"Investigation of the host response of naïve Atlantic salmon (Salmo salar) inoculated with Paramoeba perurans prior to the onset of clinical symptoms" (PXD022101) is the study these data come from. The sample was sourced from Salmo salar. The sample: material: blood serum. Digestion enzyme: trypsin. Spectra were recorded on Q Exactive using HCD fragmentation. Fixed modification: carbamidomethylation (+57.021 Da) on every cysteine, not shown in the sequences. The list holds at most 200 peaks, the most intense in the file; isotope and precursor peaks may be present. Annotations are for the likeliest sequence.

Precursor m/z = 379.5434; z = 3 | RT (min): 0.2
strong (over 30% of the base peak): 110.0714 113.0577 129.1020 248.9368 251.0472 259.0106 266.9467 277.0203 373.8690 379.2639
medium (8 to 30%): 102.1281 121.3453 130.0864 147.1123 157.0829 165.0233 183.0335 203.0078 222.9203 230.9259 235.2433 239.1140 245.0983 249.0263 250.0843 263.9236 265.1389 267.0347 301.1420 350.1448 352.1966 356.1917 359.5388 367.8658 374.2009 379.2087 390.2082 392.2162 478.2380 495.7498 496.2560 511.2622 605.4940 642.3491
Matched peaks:
147.1123  y_1+ +K
392.2162  y_4+ +TGS
265.1389  y_5++ +H
642.3491  y_6+ +I
390.2082  y_7++ +H
495.7498  b_9++
129.1020  y_1-H2O+
130.0864  y_1-NH3+
374.2009  y_4-H2O+
511.2622  y_5-H2O+
496.2560  y_9-NH3++
478.2380  b_4-NH3+
373.8690  precursor-NH3+++
352.1966  internal-THI
110.0714  imm(H)
Top candidate: KQTHIHTGSK
Estimated confidence: firm
Modified residues: none; Chemical formula: C48H81N17O15; Theoretical neutral mass: 1135.6098 Da; Error: -1.3 ppm; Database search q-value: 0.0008; Order not fixed by the main ion series: K1-T3, T7-S9